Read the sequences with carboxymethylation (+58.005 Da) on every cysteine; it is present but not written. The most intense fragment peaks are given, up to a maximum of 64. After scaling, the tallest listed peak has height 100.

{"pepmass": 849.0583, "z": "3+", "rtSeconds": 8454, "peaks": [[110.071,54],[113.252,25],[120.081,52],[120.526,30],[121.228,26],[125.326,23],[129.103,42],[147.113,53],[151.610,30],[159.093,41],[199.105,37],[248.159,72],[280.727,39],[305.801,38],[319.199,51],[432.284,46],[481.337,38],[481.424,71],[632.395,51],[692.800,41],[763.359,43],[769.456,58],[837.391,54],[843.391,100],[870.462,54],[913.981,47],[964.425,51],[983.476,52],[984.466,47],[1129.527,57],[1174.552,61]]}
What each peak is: 147.113: y1; 248.159: y2; 319.199: y3; 432.284: y4; 632.395: y6; 769.456: y7; 1174.552: y10; 763.359: y19(3+); 129.103: y1-H2O; 964.425: b9-H2O; 843.391: p-NH3(3+); 110.071: H immonium; 120.081: F immonium
Top hit: EAGLAHLCEFIEDCEHTVLATK (90%)
Theoretical neutral mass: 2544.1512 Da | Explained intensity: 49% | Backbone bonds with an ion: 8 of 21 | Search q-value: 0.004 | From protein: Coatomer subunit gamma-2 (COPG2, Q9UBF2) | Location: 433-454 | Measured neutral mass: 2544.153 Da

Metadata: Sample source (organism): Homo sapiens. BioID proximity labelling in immortalized human podocytes with BirA-tagged RhoA, Rac1 and Cdc42 baits. Baits cover wild-type, nucleotide-free and constitutively active forms to map interactors of each nucleotide state. Protein digestion was performed with trypsin. Run on Orbitrap Fusion.